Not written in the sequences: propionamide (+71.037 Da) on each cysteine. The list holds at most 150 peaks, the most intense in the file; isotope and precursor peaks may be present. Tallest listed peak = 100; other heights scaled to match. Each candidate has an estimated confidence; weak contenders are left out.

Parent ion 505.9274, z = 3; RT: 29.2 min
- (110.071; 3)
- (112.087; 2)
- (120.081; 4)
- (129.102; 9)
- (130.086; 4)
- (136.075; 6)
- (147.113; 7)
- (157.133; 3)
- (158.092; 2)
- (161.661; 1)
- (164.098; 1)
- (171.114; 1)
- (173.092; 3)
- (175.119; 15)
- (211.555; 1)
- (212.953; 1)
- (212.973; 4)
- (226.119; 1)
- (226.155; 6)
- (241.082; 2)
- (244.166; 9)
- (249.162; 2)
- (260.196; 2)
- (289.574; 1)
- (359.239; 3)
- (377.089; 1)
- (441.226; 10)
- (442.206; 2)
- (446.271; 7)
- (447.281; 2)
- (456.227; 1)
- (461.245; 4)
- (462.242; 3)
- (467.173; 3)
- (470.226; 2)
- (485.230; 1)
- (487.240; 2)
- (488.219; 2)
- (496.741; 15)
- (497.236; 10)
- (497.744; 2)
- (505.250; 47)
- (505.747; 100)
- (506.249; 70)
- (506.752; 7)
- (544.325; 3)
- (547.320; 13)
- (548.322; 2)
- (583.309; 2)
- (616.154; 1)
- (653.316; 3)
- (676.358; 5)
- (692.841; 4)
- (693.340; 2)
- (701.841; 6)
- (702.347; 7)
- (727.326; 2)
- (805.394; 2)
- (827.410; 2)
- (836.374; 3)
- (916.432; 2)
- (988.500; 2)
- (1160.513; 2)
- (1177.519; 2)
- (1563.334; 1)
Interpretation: LPKEDQEETSAIR (secure)
PTMs: none; Monoisotopic mass: 1514.7577 Da; Precursor error: +1.8 ppm; Intensity explained: 19%; Bonds covered: 10 of 12; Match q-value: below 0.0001; From protein: SEC24 homolog D, COPII coat complex component (SEC24D, A0AAA9TZY5); Neutral mass: 1514.760 Da; Order taken from the database: E4-D5, A11-I12
Annotation: y1 (175.119); y3 (359.239); y4 (446.271); y5 (547.320); y6 (676.358); y7 (805.394); y10 (1177.519); y11^2 (653.316); y12^2 (701.841); b5 (583.309); b8^2 (485.230); y1-NH3 (158.092); y8-NH3 (916.432); y10-NH3 (1160.513); y12-H2O^2 (692.841); internal PKED (470.226); internal PKEDQE (727.326); Imm-R-NH3 (112.087); y5 13C (548.322); y12-H2O^2 13C (693.340); y12^2 13C (702.347)

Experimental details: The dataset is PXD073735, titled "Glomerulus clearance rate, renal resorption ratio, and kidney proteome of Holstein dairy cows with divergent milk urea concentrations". The biological material was derived from Bos taurus. Sample conditions: strain: German Holstein; material: kidney cortex and medulla; medium: total mixed ration, 15% crude protein. Digestion enzyme: trypsin. Note that the instrument was Q Exactive HF.